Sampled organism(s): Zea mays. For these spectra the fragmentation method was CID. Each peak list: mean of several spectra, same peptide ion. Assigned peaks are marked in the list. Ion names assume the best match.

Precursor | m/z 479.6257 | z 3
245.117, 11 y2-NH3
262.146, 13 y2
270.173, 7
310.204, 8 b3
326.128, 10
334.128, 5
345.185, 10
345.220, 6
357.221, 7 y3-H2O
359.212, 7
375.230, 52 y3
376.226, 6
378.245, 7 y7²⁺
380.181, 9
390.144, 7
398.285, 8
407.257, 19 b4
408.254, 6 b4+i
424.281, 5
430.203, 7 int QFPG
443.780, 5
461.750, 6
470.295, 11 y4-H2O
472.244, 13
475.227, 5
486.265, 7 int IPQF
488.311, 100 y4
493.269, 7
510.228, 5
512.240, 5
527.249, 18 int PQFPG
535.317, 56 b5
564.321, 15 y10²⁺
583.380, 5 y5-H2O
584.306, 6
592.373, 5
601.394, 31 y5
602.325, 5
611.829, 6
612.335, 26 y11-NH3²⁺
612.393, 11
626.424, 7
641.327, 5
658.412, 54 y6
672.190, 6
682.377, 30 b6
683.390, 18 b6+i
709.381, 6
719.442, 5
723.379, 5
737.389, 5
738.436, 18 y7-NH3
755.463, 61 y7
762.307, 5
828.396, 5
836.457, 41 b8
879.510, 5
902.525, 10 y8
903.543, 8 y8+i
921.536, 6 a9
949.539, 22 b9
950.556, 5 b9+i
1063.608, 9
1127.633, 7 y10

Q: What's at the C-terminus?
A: Arginine, R.

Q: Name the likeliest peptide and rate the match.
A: VPIPQFPGLLLSR, probability 0.99

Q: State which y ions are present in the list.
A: y2, y3, y4, y5, y6, y7, y8 and y10.

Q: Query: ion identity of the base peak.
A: Ion y4 is the peak at m/z 488.311: the last 4 residues (LLSR), charge 1+.

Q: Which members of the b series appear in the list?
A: b3, b4, b5, b6, b8 and b9.

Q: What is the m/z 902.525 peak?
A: At m/z 902.525: y8, corresponding to the last 8 residues (FPGLLLSR), charge 1+.